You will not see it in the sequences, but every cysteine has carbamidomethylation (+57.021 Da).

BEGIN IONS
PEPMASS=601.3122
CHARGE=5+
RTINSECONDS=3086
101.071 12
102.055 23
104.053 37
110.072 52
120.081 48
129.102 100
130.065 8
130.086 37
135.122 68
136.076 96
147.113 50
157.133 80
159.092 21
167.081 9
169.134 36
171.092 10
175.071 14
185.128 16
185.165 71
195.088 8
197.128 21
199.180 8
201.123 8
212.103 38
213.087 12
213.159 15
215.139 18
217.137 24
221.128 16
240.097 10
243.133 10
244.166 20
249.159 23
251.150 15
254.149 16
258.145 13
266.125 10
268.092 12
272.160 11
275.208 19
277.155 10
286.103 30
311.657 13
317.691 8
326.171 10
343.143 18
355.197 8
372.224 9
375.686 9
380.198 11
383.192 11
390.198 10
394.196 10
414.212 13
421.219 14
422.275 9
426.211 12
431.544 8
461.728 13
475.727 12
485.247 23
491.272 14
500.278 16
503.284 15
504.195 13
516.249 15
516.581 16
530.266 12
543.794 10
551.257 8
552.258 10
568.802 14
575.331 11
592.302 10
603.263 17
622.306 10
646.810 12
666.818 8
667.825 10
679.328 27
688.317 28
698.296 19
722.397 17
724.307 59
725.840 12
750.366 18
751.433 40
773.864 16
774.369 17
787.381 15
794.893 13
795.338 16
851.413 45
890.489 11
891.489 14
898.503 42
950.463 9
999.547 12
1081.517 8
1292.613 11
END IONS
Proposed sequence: ALNDHHVYLEGTLLK[Label:13C(6)]PNMVTAGHACTK[Label:13C(6)]
Est. probability: 0.99
PTMs: a heavy SILAC label on K15 and a heavy SILAC label on K27
Formula: C118[13C]12H208N38O39S2
Calculated monoisotopic mass: 3001.5305 Da
Precursor mass error: -2.0 ppm
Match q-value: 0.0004
Precursor neutral mass: 3001.525 Da
Order not fixed by the main ion series: A1-L2, N3-H5, L9-K15, P16-N17, M18-V19, C25-K27
Peak assignments: 102.055 immonium E, 104.053 immonium M, 110.072 immonium H, 135.122 y(1)-H2O, 136.076 immonium Y, 157.133 a(2), 185.128 b(2), 254.149 GTL-H2O internal, 266.125 AGH internal, 272.160 GTL internal, 311.657 y(5) 2+, 343.143 PNM internal, 375.686 y(7) 2+, 394.196 b(7) 2+, 414.212 y(3), 426.211 y(8) 2+, 431.544 y(12) 3+, 475.727 b(8) 2+, 485.247 y(4), 504.195 NDHH internal, 551.257 b(5), 622.306 y(5), 646.810 y(12) 2+, 666.818 b(12)-H2O 2+, 679.328 y(6), 688.317 b(6), 750.366 y(7), 787.381 b(7), 851.413 y(8), 1081.517 y(10), 1292.613 y(12)

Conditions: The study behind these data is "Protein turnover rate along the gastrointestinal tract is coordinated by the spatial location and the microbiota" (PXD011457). This sample is of Mus musculus origin. Conditions of this sample: fraction: SAX fraction pH 3. The peptides result from digestion with trypsin. MS2 fragmentation method: HCD.